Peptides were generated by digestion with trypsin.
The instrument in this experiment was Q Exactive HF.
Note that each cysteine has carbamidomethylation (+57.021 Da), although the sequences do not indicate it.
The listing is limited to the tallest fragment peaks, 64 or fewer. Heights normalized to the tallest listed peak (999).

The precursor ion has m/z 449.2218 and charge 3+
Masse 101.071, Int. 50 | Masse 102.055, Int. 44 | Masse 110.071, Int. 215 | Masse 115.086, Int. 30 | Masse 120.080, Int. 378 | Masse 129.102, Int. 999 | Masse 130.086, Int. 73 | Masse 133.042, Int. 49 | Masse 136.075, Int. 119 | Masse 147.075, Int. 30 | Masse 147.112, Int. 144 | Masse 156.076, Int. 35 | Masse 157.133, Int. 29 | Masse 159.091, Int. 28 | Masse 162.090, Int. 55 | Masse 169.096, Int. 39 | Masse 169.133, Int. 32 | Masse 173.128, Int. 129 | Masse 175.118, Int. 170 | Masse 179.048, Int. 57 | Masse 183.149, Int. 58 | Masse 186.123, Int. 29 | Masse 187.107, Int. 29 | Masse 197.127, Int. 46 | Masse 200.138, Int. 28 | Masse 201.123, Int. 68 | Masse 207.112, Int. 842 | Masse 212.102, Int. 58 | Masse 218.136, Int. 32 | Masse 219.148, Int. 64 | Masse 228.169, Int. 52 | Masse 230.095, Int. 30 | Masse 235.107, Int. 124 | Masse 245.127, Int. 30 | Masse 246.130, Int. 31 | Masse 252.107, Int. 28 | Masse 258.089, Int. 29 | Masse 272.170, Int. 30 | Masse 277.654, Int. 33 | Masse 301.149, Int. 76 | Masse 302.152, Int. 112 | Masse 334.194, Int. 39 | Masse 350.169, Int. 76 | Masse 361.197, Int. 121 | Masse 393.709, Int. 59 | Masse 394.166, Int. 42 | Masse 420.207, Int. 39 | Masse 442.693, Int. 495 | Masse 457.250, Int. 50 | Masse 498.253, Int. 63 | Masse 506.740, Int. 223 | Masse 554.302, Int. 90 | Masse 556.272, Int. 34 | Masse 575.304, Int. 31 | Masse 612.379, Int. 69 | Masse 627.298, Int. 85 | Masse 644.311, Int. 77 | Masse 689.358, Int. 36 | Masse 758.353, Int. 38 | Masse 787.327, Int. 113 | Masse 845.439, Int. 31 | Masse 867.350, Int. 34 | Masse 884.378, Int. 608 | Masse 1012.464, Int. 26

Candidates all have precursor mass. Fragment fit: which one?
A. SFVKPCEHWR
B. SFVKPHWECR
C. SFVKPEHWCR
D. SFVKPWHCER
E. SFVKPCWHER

A. Matched b and y ions per candidate: 12 for A, 9 for B, 9 for C, 9 for D and 10 for E.

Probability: 0.99
Annotated peaks: imm. E 102.06, imm. H 110.07, imm. F 120.08, imm. C(cam) 133.04, imm. W 159.09, y1 175.12, a2 207.11, int(VK) 228.17, int(PC-CO) 230.10, b2 235.11, int(PC) 258.09, y2 361.20, y5^2+ 394.17, y9^3+ 420.21, y6^2+ 442.69, y3 498.25, y7^2+ 506.74, y8^2+ 556.27, y4 627.30, y5 787.33, y6-NH3 867.35, y6 884.38, y7 1012.46